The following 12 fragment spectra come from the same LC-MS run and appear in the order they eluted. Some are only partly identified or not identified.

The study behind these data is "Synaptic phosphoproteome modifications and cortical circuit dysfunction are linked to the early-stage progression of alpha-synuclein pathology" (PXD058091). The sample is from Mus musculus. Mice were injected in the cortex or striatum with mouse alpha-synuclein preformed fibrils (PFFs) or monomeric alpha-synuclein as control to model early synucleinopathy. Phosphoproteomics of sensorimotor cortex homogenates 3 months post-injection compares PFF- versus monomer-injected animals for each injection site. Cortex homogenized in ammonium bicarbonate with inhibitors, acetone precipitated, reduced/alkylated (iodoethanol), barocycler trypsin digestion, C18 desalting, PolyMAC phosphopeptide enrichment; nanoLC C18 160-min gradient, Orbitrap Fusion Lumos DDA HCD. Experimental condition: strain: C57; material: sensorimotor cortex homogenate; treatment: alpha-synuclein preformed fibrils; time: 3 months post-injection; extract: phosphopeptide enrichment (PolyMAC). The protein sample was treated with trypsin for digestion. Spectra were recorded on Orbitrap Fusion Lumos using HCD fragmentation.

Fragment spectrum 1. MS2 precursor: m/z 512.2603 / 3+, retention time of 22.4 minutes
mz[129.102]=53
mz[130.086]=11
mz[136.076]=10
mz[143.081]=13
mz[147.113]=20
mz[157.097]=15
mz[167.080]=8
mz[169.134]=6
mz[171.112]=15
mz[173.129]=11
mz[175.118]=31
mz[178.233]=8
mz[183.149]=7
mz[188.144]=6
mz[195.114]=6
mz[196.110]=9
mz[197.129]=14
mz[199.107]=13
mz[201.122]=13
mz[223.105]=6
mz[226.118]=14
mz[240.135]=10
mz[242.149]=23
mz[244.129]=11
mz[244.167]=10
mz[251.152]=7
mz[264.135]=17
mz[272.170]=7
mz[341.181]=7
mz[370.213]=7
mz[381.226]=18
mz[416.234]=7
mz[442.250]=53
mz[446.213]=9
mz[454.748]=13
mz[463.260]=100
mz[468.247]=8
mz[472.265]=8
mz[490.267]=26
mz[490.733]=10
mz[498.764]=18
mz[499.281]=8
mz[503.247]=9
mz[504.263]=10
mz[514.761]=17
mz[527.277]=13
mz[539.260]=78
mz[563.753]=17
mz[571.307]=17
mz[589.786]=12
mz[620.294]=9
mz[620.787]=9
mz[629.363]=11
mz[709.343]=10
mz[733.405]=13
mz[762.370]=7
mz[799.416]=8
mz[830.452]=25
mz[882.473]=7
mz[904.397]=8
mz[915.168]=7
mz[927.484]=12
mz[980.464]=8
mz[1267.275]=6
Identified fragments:
539.260 y9 2+
129.102 a2
175.118 y1
490.267 y9-H3PO4 2+
157.097 b2
226.118 b3-H2O
589.786 y10 2+
244.129 b3
629.363 y5
709.343 y13-H2O 2+
490.733 y8 2+
980.464 y8
882.473 y8-H3PO4
Candidates:
* VGSLTPPSS(+79.97)PKTQR - moderate, 75%
* VGSLTPPSSPKT(+79.97)QR - very weak, 15%
* VGSLTPPS(+79.97)SPKTQR - very weak, 10%
Same sequence; the site is what is uncertain.

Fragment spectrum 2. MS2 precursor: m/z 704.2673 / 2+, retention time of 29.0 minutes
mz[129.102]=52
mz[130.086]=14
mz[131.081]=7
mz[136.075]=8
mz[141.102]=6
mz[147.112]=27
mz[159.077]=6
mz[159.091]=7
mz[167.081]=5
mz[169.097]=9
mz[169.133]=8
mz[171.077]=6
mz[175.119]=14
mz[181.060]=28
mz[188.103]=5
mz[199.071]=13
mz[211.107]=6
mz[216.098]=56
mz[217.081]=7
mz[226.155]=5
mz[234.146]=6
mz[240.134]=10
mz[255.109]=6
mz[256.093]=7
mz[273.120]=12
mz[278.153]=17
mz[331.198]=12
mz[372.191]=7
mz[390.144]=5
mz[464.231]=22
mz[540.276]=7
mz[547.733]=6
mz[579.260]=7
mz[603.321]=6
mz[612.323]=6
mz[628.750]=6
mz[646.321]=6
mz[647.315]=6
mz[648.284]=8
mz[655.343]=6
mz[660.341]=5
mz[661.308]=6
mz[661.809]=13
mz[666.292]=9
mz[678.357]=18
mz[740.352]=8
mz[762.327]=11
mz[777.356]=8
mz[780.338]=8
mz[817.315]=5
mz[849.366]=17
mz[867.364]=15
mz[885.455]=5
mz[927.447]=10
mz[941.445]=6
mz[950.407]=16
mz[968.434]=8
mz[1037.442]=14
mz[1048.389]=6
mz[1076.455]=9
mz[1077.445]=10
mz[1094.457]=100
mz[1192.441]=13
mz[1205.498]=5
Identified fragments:
1094.457 y10-H3PO4
216.098 b2
129.102 y1-H2O
147.112 y1
464.231 y3
849.366 y7-H3PO4
278.153 y2
950.407 y8-H3PO4
1037.442 y9-H3PO4
130.086 y1-NH3
1192.441 y10
199.071 b2-NH3
273.120 b3
762.327 y6-H2O
666.292 y5
648.284 y5-H2O
780.338 y6
579.260 y4
256.093 b3-NH3
159.091 imm(W)
547.733 y10-H3PO4 2+
255.109 b3-H2O
1048.389 y8
188.103 a2
Candidates:
* SQGSTS(+79.97)NSDWMK - weak, 50%
* SQGST(+79.97)SNSDWMK - very weak, 35%
* SQGSTSNS(+79.97)DWMK - very weak, 10%
Same sequence; the site is what is uncertain.

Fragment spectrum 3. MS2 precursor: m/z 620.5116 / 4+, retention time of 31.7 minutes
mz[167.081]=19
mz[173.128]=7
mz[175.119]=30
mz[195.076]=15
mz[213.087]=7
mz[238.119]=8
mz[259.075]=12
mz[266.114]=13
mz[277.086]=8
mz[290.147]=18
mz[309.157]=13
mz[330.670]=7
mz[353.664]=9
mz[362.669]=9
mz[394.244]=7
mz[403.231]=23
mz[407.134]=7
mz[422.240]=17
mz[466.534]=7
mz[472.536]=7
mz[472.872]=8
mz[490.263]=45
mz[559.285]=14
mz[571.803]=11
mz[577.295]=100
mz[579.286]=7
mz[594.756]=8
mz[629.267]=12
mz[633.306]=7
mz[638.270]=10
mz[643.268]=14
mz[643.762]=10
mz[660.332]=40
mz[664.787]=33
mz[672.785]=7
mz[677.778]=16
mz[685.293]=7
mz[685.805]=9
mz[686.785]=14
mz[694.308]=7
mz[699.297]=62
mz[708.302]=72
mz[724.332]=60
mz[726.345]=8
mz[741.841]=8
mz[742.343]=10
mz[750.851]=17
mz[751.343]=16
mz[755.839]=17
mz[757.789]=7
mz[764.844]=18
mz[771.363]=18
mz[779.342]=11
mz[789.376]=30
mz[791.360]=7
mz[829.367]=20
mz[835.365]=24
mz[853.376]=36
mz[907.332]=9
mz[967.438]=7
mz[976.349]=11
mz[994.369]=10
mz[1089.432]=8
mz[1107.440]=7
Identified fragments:
577.295 y5
708.302 b16-H3PO4 2+
724.332 y6
490.263 y4
660.332 y6-CH4SO
853.376 y7
664.787 b15-H3PO4 2+
175.119 y1
789.376 y7-CH4SO
835.365 y7-H2O
403.231 y3
829.367 b18-H3PO4 2+
290.147 y2
764.844 b17-H3PO4 2+
422.240 b5-H3PO4
559.285 y5-H2O
309.157 b4-H3PO4
259.075 int(EM(+15.99)-H2O)
362.669 y6 2+
353.664 y6-H2O 2+
238.119 b3-H3PO4
277.086 int(EM(+15.99))
407.134 b4
685.293 y13 2+
330.670 y6-CH4SO 2+
Candidates:
* AS(+79.97)PALGSGHHDGSGDSLEM(+15.99)SSLDR - very strong, 98%
Modifications: phosphorylation on S2 and oxidation on M19

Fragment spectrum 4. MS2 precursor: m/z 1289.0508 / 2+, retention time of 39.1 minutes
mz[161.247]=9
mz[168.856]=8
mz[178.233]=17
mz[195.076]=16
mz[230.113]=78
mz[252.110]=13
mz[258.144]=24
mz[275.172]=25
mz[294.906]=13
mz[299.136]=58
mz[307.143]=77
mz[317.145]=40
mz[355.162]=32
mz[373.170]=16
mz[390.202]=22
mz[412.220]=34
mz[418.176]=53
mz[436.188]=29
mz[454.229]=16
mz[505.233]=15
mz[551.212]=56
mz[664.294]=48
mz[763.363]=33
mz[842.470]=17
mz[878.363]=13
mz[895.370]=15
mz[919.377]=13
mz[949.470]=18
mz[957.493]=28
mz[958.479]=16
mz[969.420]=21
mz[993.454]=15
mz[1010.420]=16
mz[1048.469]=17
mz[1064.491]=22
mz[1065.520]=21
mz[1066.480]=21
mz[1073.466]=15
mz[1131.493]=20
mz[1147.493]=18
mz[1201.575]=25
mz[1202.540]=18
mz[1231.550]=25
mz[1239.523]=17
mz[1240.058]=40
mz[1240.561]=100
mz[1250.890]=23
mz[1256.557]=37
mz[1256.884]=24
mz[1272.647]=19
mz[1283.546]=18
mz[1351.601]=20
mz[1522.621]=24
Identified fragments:
1240.561 p-H3PO4 2+ isotope
664.294 b13-H3PO4 2+
1240.058 p-H3PO4 2+
355.162 b4-H2O
957.493 b9
275.172 y2
258.144 a3
1522.621 y13-H3PO4
390.202 y3
842.470 b8
373.170 b4
454.229 b5-H2O
895.370 y7
505.233 y4
878.363 y7-NH3
Candidates:
* ADVSVEKLDGES(+79.97)DKEQFDDDQK - strong, 90%
Modifications: phosphorylation on S12

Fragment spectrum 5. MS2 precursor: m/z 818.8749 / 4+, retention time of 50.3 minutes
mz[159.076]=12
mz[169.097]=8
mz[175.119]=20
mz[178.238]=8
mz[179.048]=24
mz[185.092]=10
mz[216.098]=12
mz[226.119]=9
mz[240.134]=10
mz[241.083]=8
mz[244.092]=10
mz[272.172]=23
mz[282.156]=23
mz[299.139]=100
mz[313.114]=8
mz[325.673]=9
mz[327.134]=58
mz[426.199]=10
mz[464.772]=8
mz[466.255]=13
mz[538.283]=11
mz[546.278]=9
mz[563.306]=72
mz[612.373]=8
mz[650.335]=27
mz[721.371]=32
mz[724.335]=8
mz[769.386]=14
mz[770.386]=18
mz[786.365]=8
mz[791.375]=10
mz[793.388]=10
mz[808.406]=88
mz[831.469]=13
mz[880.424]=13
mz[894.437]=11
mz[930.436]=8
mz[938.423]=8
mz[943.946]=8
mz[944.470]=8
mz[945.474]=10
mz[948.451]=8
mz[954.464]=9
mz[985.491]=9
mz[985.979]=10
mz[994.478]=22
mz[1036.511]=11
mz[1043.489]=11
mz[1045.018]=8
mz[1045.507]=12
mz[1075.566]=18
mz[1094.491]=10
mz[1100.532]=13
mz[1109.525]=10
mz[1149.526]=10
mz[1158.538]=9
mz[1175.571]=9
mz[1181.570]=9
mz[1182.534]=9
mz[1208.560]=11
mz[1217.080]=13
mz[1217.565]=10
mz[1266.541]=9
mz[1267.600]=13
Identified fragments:
299.139 a2
808.406 y8
563.306 y5
327.134 b2
721.371 y7
650.335 y6
282.156 y5 2+
994.478 y19-H3PO4 2+
175.119 y1
1075.566 y11
1267.600 y24-H3PO4 2+
1217.080 y23-H3PO4 2+
466.255 y4
159.076 int(SA)
216.098 int(NT)
1043.489 y19 2+
538.283 y11 2+
791.375 y8-NH3
1109.525 y21-H3PO4 2+
1149.526 y21-H2O 2+
244.092 int(NE)
426.199 b3
185.092 int(PS)
325.673 y6 2+
546.278 y5-NH3
1158.538 y21 2+
724.335 b6-H2O
1045.018 y20-H3PO4 2+
Candidates:
* YYVNTTTNETTWERPSSS(+79.97)PGISASPGPHR - weak, 55%
* YYVNTTTNETTWERPS(+79.97)SSPGISASPGPHR - very weak, 15%
* YYVNTTTNETTWERPSS(+79.97)SPGISASPGPHR - very weak, 15%
* YYVNTTTNETT(+79.97)WERPSSSPGISASPGPHR - very weak, 10%
Same sequence; the site is what is uncertain.

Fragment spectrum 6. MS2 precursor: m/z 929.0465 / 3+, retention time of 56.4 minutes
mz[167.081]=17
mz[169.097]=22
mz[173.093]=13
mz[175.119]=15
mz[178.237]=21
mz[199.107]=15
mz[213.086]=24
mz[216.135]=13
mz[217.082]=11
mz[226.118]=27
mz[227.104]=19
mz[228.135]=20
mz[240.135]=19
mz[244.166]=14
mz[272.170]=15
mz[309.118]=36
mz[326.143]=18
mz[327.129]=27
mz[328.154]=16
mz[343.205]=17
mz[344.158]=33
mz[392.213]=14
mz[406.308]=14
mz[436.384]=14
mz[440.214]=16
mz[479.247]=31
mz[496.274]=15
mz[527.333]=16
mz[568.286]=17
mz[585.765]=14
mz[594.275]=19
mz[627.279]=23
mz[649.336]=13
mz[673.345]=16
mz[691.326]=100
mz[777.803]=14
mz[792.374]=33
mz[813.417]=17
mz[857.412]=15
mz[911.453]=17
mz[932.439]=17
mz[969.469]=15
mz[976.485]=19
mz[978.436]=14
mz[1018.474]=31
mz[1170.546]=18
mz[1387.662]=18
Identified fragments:
691.326 y7
344.158 b3
792.374 y8
479.247 y5
1018.474 y10
327.129 b3-NH3
594.275 y6
326.143 b3-H2O
813.417 b7-H2O
440.214 b4-NH3
392.213 y4
216.135 y2-H2O
Candidates:
* QSQIQVFEDGADTT(+79.97)S(+79.97)PETPDSSASK - weak, 45%
* QSQIQVFEDGADT(+79.97)TS(+79.97)PETPDSSASK - weak, 40%
* QSQIQVFEDGADT(+79.97)T(+79.97)SPETPDSSASK - very weak, 5%
Same sequence; the site is what is uncertain.

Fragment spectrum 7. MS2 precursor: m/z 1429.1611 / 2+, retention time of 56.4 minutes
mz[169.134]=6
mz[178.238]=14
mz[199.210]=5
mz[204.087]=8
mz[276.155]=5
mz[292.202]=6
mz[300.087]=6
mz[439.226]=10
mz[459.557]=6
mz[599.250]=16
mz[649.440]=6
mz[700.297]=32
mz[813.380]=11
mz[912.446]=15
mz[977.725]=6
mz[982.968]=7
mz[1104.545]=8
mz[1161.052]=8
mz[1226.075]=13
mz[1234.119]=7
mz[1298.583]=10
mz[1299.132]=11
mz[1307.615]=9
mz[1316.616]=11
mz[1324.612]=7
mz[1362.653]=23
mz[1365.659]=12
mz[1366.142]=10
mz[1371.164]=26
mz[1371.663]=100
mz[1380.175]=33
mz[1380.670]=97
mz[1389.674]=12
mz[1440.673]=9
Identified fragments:
1380.670 p-H3PO4 2+ isotope
1380.175 p-H3PO4 2+
700.297 y5
599.250 y4
912.446 y7
813.380 y6
1440.673 y11
1161.052 b21-H3PO4 2+
292.202 b3-H2O
276.155 y2
Candidates:
* LPVS(+79.97)SSTSNLHVDREQDVITC(+57.02)YEK - very weak, 25%
* LPVSSSTS(+79.97)NLHVDREQDVITC(+57.02)YEK - very weak, 20%
* LPVSS(+79.97)STSNLHVDREQDVITC(+57.02)YEK - very weak, 20%
* LPVSSS(+79.97)TSNLHVDREQDVITC(+57.02)YEK - very weak, 15%
Same sequence; the site is what is uncertain.

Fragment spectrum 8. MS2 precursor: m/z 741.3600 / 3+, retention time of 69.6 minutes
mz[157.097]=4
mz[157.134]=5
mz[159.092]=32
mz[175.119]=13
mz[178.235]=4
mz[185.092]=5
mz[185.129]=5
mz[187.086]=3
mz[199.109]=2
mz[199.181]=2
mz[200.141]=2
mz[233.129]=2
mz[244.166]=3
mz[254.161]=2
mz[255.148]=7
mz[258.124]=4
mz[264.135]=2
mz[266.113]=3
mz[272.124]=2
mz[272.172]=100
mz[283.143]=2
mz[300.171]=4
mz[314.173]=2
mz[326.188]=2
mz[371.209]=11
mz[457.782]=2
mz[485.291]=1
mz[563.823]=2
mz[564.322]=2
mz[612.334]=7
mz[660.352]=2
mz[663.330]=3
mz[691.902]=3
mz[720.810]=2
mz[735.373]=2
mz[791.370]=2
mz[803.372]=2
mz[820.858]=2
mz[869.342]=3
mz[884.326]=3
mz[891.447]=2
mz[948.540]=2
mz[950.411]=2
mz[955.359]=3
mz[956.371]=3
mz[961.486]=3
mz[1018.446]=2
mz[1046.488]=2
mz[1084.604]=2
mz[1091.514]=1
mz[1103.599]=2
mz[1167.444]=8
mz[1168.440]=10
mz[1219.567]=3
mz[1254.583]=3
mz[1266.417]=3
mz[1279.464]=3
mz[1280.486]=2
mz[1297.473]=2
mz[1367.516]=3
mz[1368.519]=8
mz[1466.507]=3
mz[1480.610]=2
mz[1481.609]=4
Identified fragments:
159.092 imm(W)
612.334 y6
185.092 b2
157.097 a2
244.166 y2
1219.567 y11
663.330 b12-NH3 2+
314.173 y3-NH3
272.124 b3
Candidates:
* SPSPTFSWLPNKTS(+79.97)PPSSPK - moderate, 75%
* SPSPTFSWLPNKT(+79.97)SPPSSPK - very weak, 10%
Same sequence; the site is what is uncertain.

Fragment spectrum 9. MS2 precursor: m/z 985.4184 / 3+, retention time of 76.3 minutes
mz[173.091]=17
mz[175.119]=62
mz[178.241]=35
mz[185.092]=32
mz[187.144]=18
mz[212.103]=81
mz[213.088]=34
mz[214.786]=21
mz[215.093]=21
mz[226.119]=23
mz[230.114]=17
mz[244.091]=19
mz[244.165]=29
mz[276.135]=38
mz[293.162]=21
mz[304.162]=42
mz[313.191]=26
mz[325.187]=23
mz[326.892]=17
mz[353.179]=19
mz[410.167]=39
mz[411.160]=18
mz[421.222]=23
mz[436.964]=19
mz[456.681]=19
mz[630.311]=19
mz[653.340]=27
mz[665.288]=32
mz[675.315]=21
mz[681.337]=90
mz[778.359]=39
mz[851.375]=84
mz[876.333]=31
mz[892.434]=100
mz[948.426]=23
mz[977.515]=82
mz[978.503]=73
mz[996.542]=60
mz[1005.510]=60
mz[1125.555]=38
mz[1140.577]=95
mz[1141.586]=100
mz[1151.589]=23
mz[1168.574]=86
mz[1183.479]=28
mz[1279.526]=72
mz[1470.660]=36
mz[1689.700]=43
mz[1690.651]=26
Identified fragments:
1141.586 a9 isotope
892.434 b7
1140.577 a9
681.337 b5
1168.574 b9
851.375 y6
977.515 a8
1279.526 y10
175.119 y1
1005.510 b8
304.162 y2
665.288 y5
653.340 a5
325.187 int(PNL)
421.222 b3
Candidates:
* RYTPYPNLYPDQS(+79.97)PSEDWTMEER - strong, 90%
Modifications: phosphorylation on S13

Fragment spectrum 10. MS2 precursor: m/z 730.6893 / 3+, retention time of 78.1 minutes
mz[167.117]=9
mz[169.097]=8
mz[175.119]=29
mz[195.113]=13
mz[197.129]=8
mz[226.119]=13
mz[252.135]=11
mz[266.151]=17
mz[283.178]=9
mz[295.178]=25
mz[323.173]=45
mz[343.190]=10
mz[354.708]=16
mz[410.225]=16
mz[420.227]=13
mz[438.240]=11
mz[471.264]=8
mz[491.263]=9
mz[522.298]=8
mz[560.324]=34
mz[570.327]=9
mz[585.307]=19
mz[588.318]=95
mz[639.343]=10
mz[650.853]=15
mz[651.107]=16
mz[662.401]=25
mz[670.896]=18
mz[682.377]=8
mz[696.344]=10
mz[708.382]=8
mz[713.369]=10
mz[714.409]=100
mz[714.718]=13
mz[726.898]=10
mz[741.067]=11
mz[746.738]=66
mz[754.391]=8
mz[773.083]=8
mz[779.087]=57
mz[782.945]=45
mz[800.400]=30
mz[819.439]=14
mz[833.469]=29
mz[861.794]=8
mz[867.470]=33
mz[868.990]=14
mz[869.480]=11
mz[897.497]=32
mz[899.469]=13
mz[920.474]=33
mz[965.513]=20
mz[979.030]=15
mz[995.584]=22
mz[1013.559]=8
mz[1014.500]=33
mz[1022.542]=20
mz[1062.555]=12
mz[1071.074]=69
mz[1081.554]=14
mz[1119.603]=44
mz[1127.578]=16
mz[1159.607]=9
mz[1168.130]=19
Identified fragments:
1014.500 y9
800.400 y7
965.513 b10-H3PO4
585.307 y5
1127.578 y10
420.227 y4-H2O
899.469 y8
438.240 y4
639.343 b7-H3PO4
713.369 y6
696.344 y6-NH3
570.327 b6
471.264 b5
754.391 b15-H3PO4 2+
Candidates:
* KLGGDVS(+79.97)PTQIDVSQFGSFK - strong, 95%
Modifications: phosphorylation on S7

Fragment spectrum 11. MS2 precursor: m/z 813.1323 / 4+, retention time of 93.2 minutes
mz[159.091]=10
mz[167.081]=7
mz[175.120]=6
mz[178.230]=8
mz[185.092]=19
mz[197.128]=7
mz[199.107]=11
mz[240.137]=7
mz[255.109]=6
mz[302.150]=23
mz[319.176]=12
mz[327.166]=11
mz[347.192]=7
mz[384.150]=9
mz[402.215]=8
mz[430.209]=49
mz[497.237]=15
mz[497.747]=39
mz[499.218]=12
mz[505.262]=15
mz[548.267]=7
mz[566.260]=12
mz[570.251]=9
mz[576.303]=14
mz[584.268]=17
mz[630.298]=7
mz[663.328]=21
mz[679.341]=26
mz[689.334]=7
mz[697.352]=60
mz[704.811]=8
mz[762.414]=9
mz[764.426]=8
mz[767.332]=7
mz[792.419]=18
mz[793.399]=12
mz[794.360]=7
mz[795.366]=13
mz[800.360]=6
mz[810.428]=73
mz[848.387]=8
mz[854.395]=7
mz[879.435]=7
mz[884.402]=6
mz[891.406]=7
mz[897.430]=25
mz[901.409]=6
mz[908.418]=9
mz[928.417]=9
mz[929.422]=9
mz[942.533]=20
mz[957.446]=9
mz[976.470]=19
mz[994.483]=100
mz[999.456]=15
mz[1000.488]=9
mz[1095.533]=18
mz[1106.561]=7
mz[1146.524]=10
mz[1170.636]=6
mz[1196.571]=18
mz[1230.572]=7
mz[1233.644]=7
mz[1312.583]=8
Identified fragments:
994.483 y10
810.428 b9-H3PO4
697.352 b8-H3PO4
430.209 int(PGFQ)
497.747 y10 2+
897.430 y9
302.150 int(PGF)
663.328 y7
976.470 y10-H2O
185.092 int(PS)
1095.533 y11
1196.571 y12
584.268 b7-H3PO4
497.237 b6-H3PO4
505.262 y5
576.303 y6
499.218 int(PTQGD)
327.166 int(QPT)
199.107 int(PT)
570.251 int(PTQGDA)
908.418 b9
879.435 y9-H2O
347.192 y3
548.267 y11 2+
167.081 int(PS-H2O)
Candidates:
* LGGS(+79.97)AESLIPGFQPTQGDAFTTPSFSAGTAEK - weak, 60%
* LGGSAES(+79.97)LIPGFQPTQGDAFTTPSFSAGTAEK - very weak, 30%
Same sequence; the site is what is uncertain.

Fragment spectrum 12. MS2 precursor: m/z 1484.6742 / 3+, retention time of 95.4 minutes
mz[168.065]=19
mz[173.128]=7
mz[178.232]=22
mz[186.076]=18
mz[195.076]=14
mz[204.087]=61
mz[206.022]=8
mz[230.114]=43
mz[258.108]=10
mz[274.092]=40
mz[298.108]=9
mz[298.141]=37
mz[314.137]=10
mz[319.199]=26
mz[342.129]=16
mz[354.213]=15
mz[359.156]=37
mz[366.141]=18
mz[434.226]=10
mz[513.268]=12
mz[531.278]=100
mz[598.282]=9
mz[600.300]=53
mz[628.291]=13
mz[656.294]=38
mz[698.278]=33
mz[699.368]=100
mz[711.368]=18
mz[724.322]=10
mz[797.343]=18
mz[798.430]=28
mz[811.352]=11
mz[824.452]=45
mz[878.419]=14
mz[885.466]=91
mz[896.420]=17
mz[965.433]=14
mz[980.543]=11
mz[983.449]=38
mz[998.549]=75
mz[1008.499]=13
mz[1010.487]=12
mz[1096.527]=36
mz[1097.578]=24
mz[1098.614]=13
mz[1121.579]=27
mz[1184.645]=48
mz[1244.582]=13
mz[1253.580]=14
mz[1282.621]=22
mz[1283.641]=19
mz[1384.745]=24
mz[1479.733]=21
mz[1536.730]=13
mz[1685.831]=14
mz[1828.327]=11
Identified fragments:
531.278 y5
699.368 y7-H3PO4
885.466 y9-H3PO4
998.549 y10-H3PO4
600.300 y6-H3PO4
1184.645 y12-H3PO4
230.114 b2
656.294 b6
983.449 y9
359.156 b3
298.141 int(EPA)
1096.527 y10
698.278 y6
798.430 y8-H3PO4
319.199 y3
1384.745 y14-H3PO4
1282.621 y12
1479.733 b13
797.343 y7
366.141 int(VVS(+79.97))
711.368 int(PQKDEL)
896.420 y8
342.129 b3-NH3
354.213 int(PQK)
878.419 y8-H2O
965.433 y9-H2O
1253.580 b11
1536.730 b14
628.291 a6
513.268 y5-H2O
1828.327 b33 2+
434.226 y4
258.108 int(QE)
314.137 int(PDT)
598.282 int(PQKDE)
Candidates:
* TQEPAEPQKDELLGFTDQSFS(+79.97)PEDAESLSVLSVVS(+79.97)PDTAK - weak, 55%
* TQEPAEPQKDELLGFTDQS(+79.97)FSPEDAESLSVLSVVS(+79.97)PDTAK - very weak, 15%
* TQEPAEPQKDELLGFTDQSFSPEDAES(+79.97)LSVLSVVS(+79.97)PDTAK - very weak, 10%
* TQEPAEPQKDELLGFT(+79.97)DQSFSPEDAESLSVLSVVS(+79.97)PDTAK - very weak, 5%
Same sequence; the site is what is uncertain.